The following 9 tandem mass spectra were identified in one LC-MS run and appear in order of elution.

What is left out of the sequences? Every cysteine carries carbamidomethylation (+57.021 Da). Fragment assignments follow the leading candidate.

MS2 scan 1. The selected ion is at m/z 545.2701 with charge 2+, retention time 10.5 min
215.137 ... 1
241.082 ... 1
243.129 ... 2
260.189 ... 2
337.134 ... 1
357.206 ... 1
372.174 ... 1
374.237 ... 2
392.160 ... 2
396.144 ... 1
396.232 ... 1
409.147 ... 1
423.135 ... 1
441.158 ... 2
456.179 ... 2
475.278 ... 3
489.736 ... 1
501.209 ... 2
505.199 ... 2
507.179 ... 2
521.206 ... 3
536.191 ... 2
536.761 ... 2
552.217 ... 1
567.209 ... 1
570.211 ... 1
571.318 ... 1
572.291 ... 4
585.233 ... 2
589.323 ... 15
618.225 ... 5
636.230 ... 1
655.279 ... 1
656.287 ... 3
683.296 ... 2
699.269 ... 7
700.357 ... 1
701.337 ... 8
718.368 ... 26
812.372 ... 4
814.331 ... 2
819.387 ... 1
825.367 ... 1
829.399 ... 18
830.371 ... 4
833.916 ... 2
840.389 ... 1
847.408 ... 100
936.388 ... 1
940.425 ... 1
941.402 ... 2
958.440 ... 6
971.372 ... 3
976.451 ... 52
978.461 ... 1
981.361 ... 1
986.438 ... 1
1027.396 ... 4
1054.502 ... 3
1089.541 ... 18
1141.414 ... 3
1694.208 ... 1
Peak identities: 215.137 -> a(2), 243.129 -> b(2), 372.174 -> b(3), 374.237 -> y(3), 536.761 -> p-NH3²⁺, 571.318 -> y(5)-H2O, 589.323 -> y(5), 700.357 -> y(6)-H2O, 701.337 -> y(6)-NH3, 718.368 -> y(6), 829.399 -> y(7)-H2O, 847.408 -> y(7), 958.440 -> y(8)-H2O, 976.451 -> y(8), 1089.541 -> p
Possible sequences:
1. LEEENTNLK, secure
Residues the ladder does not order: N5-T6, N7-K9

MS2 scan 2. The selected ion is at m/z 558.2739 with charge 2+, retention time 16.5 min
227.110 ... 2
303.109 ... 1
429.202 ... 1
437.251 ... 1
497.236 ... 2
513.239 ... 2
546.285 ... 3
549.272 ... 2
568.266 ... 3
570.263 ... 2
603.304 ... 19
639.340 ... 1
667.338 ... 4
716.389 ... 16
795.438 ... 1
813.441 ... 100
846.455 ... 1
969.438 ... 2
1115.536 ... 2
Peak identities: 303.109 -> b(4), 513.239 -> b(6), 546.285 -> y(6), 549.272 -> p-H2O²⁺, 570.263 -> b(7), 603.304 -> y(7), 716.389 -> y(8), 795.438 -> y(9)-H2O, 813.441 -> y(9), 969.438 -> b(12), 1115.536 -> p
Possible sequences:
1. GGGMPLGGGDAVK, probable
Residues the ladder does not order: G1-M4, G8-V12

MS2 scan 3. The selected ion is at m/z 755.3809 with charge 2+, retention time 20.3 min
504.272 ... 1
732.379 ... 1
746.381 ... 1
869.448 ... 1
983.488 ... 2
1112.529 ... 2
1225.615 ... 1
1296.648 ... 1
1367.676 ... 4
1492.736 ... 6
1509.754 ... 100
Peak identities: 504.272 -> y(4), 732.379 -> y(6), 746.381 -> p-H2O²⁺, 869.448 -> y(7), 983.488 -> y(8), 1112.529 -> y(9), 1225.615 -> y(10), 1296.648 -> y(11), 1367.676 -> y(12), 1509.754 -> p
Possible sequences:
1. AAAALENHLDSLER, probable
Residues the ladder does not order: L9-D10, S11-R14

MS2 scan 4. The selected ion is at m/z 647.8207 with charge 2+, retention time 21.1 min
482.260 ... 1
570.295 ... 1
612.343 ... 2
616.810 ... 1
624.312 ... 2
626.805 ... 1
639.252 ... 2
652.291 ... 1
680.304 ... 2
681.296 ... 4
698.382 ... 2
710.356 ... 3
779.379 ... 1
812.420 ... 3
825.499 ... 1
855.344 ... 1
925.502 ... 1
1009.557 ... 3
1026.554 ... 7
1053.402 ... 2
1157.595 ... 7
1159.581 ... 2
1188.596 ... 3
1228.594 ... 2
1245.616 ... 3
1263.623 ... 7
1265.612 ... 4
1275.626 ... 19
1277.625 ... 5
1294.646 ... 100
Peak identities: 570.295 -> y(10)-H2O²⁺, 698.382 -> y(6), 710.356 -> b(6), 812.420 -> y(7), 925.502 -> y(8), 1026.554 -> y(9), 1157.595 -> y(10), 1294.646 -> p
Possible sequences:
1. HMTLNLPEPSR, probable
Residues the ladder does not order: P7-R11

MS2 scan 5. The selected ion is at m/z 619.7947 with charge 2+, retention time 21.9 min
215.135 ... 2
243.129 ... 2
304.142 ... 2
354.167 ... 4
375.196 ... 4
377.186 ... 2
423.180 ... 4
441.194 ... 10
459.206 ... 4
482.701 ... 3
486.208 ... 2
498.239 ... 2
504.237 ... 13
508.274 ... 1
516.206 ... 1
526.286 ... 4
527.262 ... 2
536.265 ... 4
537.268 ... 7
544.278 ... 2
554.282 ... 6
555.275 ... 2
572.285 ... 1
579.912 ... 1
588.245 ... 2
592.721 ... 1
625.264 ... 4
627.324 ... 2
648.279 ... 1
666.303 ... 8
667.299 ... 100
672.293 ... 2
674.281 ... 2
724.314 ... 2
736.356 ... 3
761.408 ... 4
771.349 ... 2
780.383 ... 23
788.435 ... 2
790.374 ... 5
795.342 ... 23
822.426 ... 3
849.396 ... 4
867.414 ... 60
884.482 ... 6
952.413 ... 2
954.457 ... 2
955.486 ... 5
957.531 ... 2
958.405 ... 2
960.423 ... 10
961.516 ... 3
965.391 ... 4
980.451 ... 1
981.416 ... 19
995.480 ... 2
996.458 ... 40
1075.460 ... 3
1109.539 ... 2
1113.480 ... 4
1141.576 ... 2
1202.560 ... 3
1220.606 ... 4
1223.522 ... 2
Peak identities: 215.135 -> a(2), 243.129 -> b(2), 354.167 -> b(3)-H2O, 375.196 -> y(3), 441.194 -> b(4)-H2O, 459.206 -> b(4), 504.237 -> y(4), 554.282 -> b(5)-H2O, 555.275 -> y(9)²⁺, 572.285 -> b(5), 667.299 -> y(5), 780.383 -> y(6), 849.396 -> y(7)-H2O, 867.414 -> y(7), 996.458 -> y(8), 1109.539 -> y(9)
Possible sequences:
1. ELESIYEAER, secure
Residues the ladder does not order: A8-R10

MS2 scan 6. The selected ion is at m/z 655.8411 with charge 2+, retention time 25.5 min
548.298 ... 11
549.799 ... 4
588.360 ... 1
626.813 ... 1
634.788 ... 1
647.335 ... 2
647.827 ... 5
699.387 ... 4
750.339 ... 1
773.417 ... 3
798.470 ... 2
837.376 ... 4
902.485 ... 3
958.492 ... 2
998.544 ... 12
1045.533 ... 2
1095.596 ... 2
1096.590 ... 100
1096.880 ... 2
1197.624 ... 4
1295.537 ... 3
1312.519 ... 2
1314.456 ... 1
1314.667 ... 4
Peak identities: 548.298 -> y(9)²⁺, 647.335 -> p-NH3²⁺, 699.387 -> y(5)-NH3, 773.417 -> y(6), 998.544 -> y(8), 1095.596 -> y(9)
Possible sequences:
1. NTPPQGEIWIR, probable
Residues the ladder does not order: N1-T2, P4-Q5, G6-R11

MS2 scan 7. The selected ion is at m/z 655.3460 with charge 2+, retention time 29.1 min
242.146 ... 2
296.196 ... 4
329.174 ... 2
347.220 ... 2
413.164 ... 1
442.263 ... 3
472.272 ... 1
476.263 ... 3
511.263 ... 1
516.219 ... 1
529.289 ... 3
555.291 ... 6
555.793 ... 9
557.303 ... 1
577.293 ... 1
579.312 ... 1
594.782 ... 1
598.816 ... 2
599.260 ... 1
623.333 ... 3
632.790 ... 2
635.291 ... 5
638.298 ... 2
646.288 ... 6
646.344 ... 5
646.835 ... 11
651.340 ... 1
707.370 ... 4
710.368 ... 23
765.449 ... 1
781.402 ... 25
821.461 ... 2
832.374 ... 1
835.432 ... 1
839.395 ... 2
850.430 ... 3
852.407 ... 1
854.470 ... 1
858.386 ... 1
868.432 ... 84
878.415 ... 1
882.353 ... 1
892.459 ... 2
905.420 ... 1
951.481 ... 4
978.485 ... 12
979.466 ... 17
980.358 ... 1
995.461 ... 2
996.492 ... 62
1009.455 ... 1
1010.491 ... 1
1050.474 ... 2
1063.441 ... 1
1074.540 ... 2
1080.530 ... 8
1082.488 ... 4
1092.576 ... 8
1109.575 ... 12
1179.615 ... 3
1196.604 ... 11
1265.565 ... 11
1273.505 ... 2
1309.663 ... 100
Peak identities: 242.146 -> internal-IQ, 296.196 -> b(3)-H2O, 442.263 -> b(4), 476.263 -> y(4), 529.289 -> b(5), 555.291 -> y(10)²⁺, 623.333 -> y(5), 646.344 -> p-H2O²⁺, 646.835 -> p-NH3²⁺, 710.368 -> y(6), 781.402 -> y(7), 850.430 -> y(8)-H2O, 868.432 -> y(8), 978.485 -> y(9)-H2O, 979.466 -> y(9)-NH3, 996.492 -> y(9), 1109.575 -> y(10), 1196.604 -> y(11)
Possible sequences:
1. LSIQSASFESLK, secure
Residues the ladder does not order: E9-K12

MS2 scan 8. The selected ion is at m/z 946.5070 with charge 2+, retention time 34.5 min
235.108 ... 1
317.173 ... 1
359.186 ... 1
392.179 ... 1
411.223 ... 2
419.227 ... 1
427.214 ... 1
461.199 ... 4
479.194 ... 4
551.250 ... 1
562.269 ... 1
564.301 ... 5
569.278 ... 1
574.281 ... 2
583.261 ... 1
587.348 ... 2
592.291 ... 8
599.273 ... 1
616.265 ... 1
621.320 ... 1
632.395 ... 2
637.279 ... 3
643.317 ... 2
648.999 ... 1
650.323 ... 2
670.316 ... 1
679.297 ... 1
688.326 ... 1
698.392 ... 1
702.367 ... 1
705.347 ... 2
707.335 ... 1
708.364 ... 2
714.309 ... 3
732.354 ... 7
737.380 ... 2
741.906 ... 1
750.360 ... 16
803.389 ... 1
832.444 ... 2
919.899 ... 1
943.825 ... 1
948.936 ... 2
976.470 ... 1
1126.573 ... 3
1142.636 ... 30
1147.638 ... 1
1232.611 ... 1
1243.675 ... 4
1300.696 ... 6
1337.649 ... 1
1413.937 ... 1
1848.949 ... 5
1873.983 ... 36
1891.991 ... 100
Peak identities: 392.179 -> b(3), 461.199 -> b(4)-H2O, 564.301 -> a(5), 574.281 -> b(5)-H2O, 592.291 -> b(5), 632.395 -> y(6), 698.392 -> y(14)-H2O²⁺, 732.354 -> b(7)-H2O, 741.906 -> y(15)-H2O²⁺, 750.360 -> b(7), 832.444 -> y(16)²⁺, 976.470 -> b(9), 1142.636 -> y(11), 1243.675 -> y(12), 1300.696 -> y(13), 1891.991 -> p
Possible sequences:
1. LDYSLGTPENAVIIATSK, probable
Residues the ladder does not order: L1-D2, S4-L5, P8-E9, N10-V12, I13-K18

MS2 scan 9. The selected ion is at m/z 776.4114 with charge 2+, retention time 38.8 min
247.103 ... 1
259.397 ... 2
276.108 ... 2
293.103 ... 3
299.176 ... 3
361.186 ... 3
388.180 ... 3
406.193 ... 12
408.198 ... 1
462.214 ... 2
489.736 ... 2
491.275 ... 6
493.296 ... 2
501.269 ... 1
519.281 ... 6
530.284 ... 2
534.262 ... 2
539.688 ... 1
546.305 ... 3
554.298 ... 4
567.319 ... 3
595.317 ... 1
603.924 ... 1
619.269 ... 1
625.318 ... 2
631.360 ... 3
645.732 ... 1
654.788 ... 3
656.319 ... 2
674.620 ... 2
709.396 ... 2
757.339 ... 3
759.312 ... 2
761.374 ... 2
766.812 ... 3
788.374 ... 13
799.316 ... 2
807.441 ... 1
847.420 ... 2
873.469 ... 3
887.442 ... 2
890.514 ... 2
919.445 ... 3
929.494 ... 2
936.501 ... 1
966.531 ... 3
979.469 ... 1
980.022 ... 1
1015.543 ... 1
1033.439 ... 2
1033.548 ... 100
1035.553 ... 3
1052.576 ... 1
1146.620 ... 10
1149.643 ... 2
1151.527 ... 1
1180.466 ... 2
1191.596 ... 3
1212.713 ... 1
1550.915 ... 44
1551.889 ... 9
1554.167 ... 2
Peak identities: 388.180 -> b(3)-H2O, 406.193 -> b(3), 501.269 -> b(4)-H2O, 519.281 -> b(4), 595.317 -> y(5), 625.318 -> internal-PEVLDA, 807.441 -> y(7), 936.501 -> y(8), 1015.543 -> y(9)-H2O, 1033.548 -> y(9), 1146.620 -> y(10)
Possible sequences:
1. EYILPEVLDAYVK, probable
Residues the ladder does not order: E1-I3, V7-L8, D9-K13

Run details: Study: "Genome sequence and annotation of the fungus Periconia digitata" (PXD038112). The analysed material came from Periconia digitata. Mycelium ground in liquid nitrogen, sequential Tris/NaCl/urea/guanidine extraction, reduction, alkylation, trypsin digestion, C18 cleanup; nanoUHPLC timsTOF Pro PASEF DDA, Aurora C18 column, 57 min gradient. Conditions of this sample: strain: Y3 (CNCM I-4278); material: mycelium. The protease here was trypsin. Instrument of acquisition: timsTOF Pro.